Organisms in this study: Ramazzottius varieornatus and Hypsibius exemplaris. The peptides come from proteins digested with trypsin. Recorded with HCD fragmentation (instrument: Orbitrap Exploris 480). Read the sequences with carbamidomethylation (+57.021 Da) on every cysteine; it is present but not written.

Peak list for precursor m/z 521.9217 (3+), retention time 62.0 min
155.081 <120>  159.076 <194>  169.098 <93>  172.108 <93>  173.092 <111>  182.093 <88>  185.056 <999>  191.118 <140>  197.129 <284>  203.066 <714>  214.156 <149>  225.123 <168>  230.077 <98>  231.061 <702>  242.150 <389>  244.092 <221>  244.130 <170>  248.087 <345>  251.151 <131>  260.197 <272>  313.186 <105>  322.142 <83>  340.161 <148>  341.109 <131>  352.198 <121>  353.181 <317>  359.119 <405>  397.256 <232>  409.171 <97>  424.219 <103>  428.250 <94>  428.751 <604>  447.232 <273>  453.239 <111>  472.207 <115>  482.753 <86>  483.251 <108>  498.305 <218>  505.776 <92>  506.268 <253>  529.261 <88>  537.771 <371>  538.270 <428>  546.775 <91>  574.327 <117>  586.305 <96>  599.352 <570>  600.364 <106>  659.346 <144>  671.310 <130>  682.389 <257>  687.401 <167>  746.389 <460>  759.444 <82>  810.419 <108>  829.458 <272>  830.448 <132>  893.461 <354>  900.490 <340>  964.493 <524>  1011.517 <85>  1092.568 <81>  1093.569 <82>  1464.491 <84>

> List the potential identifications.
DDQLQAFM[Oxidation]TTHIK
How sure: 0.99

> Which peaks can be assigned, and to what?
a2 203.066, b2 231.061, y5 599.352, y8 964.493, y6 746.389, y9-NH3++ 538.270, b3 359.119, internal QL 242.150, y9-H2O++ 537.771, y7 893.461, y8-CH4SO 900.490, y7++ 447.232, y2 260.197, y7-CH4SO 829.458, y6-CH4SO 682.389, y3 397.256, internal DQ 244.092, y4 498.305, internal QL-CO 214.156, internal TTH 340.161, b3-H2O 341.109, internal HI 251.151, b6 671.310, internal THI 352.198, b4 472.207, internal LQA 313.186, y9++ 546.775, y8++ 482.753, y9 isotope 1093.569, y9 1092.568

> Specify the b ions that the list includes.
b2, b3, b4 and b6.

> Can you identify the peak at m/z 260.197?
m/z 260.197 is identified as y2, representing the last 2 residues (IK), charge 1+.

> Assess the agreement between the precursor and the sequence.
Error +2.2 ppm vs. calculated m/z 521.9206.